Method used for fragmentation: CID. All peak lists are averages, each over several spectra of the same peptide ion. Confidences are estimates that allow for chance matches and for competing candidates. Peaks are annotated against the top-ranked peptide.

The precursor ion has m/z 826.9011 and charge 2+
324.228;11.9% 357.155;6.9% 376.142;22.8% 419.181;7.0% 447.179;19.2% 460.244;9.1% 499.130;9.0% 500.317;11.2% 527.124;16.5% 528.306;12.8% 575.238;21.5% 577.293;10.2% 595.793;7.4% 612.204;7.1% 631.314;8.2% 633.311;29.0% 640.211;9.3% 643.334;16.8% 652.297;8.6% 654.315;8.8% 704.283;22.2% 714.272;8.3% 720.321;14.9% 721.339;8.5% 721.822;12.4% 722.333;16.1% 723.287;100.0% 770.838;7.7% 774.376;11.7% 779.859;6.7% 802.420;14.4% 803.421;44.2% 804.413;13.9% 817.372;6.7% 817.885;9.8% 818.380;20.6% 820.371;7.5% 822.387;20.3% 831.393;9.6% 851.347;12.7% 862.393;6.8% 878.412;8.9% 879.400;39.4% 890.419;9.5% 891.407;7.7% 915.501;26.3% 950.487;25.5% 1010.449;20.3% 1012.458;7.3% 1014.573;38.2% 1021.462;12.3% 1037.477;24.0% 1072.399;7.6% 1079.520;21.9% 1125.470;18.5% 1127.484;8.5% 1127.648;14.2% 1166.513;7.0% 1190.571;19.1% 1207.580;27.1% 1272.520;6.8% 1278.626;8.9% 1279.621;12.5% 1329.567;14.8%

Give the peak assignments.
y9 879.400 | precursor-NH3++ 818.380 | y8 822.387 | y10 1010.449 | y11 1125.470 | b6 643.334 | y14++ 13C 722.333 | y13 1329.567 | b5 528.306 | y14++ 721.822 | b3 324.228 | b7 774.376 | a5 500.317 | y5 577.293 | precursor-H2O++ 817.885 | b8 831.393 | y12 1272.520 | y9-NH3 862.393

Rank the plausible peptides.
PLIGFDMGGTSTDVSR, 0.99

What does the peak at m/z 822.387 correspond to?
The signal at m/z 822.387 corresponds to y8, namely the last 8 residues (GTSTDVSR), charge 1+.